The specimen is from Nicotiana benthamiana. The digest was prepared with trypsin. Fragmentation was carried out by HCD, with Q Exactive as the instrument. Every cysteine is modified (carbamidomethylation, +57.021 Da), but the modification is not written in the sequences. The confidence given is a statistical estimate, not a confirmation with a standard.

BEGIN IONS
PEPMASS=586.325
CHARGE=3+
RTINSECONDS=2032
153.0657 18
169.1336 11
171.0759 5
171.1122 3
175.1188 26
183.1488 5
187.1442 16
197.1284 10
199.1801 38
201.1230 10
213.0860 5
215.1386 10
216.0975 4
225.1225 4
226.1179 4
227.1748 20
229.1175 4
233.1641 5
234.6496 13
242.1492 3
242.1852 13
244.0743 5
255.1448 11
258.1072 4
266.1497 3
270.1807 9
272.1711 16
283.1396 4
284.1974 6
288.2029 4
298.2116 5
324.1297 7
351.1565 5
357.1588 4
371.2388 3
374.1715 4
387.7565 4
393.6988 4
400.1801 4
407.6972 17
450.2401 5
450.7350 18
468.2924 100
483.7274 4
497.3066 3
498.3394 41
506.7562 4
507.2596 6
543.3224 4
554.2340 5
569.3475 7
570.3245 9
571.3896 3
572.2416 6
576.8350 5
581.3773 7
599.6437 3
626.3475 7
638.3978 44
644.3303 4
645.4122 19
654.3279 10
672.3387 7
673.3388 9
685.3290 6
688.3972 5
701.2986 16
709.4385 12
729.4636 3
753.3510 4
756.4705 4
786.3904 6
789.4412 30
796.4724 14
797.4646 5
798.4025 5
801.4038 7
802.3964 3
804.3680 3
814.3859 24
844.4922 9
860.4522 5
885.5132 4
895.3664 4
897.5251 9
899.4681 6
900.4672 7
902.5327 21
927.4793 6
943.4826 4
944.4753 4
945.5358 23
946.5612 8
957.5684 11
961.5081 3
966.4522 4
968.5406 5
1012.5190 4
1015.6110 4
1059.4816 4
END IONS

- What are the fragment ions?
  175.1188,y1
199.1801,a2
216.0975,internal SAG
227.1748,b2
234.6496,y4++
242.1492,internal AGL
255.1448,y2-NH3
272.1711,y2
298.2116,b3
371.2388,y3
400.1801,internal AAQE
468.2924,y4
497.3066,b5
581.3773,y5
626.3475,b6
638.3978,y6
709.4385,y7
796.4724,y8
860.4522,b8
897.5251,y9
943.4826,b9-H2O
944.4753,b9-NH3
961.5081,b9
968.5406,y10

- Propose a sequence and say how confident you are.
  * LLAAQEYATSAGLPVPR - confident
Another precursor seems to contribute: LLGVTSLDVVR (2+, m/z 586.36): b3 284.1974, y6 688.3972, y7 789.4412, y9 945.5358